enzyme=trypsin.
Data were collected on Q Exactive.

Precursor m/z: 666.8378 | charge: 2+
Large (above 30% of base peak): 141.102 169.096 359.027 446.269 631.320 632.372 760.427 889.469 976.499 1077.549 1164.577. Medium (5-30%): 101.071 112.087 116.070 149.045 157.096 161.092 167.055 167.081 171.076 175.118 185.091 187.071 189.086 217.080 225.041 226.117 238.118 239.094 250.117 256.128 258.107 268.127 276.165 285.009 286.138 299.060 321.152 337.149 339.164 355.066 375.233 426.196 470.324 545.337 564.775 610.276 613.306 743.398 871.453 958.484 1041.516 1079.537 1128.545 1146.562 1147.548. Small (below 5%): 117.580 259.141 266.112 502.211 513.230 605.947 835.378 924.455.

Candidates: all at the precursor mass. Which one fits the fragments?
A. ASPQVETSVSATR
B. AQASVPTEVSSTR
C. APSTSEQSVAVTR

C; APSTSEQSVAVTR. Counting the matched b and y ions gives 5 for A, 3 for B and 14 for C.

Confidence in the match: 99%
Annotated peaks:
Q immonium 101.071
R-NH3 immonium 112.087
a_2+ 141.102
internal-PS-CO 157.096
internal-ST-CO 161.092
internal-PS-H2O 167.081
b_2+ 169.096
internal-ST-H2O 171.076
y_1+ 175.118
internal-PS 185.091
internal-ST 189.086
internal-SE 217.080
b_3-H2O+ 238.118
b_3+ 256.128
internal-EQ 258.107
y_2-NH3+ 259.141
internal-PST-H2O 268.127
y_2+ 276.165
internal-PST 286.138
b_4-H2O+ 339.164
y_3+ 375.233
b_5-H2O+ 426.196
y_4+ 446.269
internal-PSTSE 502.211
y_5+ 545.337
y_12++ 631.320
y_6+ 632.372
y_7-NH3+ 743.398
y_7+ 760.427
y_8-H2O+ 871.453
y_8+ 889.469
y_9-H2O+ 958.484
y_9+ 976.499
y_10+ 1077.549
y_11-H2O+ 1146.562
y_11-NH3+ 1147.548
y_11+ 1164.577